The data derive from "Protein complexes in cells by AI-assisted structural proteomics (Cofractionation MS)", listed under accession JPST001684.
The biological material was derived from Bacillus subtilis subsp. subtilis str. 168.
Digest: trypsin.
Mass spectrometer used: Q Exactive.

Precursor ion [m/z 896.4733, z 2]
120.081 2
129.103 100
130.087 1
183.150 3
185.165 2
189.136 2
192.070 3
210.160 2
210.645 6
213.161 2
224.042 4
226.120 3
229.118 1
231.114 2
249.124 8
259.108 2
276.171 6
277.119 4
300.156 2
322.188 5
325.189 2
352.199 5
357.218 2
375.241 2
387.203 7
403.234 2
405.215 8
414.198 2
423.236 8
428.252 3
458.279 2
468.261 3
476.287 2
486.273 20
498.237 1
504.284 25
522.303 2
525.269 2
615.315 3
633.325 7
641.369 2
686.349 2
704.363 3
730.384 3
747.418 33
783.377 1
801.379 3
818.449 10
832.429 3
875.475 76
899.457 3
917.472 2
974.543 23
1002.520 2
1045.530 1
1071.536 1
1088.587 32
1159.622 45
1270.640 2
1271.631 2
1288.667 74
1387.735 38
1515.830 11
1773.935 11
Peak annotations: 189.136 [y1] | 352.199 [y2] | 423.236 [y3] | 522.303 [y4] | 747.418 [y6] | 818.449 [y7] | 875.475 [y8] | 974.543 [y9] | 1088.587 [y10] | 1159.622 [y11] | 1288.667 [y12] | 1387.735 [y13] | 1515.830 [y14] | 277.119 [b2] | 405.215 [b3] | 504.284 [b4] | 633.325 [b5] | 704.363 [b6] | 917.472 [b8] | 1045.530 [b10] | 1270.640 [b12] | 730.384 [y6-NH3] | 1271.631 [y12-NH3] | 259.108 [b2-H2O] | 387.203 [b3-H2O] | 486.273 [b4-H2O] | 615.315 [b5-H2O] | 686.349 [b6-H2O] | 801.379 [b7-NH3] | 899.457 [b8-H2O] | 249.124 [a2] | 476.287 [a4] | 226.120 [PQ internal] | 229.118 [VE internal] | 276.171 [FK internal] | 300.156 [VEA internal] | 325.189 [PQV internal] | 375.241 [FKV internal] | 414.198 [VEAN internal] | 428.252 [KVEA internal] | 120.081 [imm. F]
Proposed peptides:
- EFKVEANVGAPQVAYR(+14.02) - very likely
Precursor error: +0.3 ppm
Intensity explained: 75%
Backbone bonds with an ion: 13 of 15
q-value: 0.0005
Protein match: Elongation factor G (fusA, P80868)
Species: Bacillus subtilis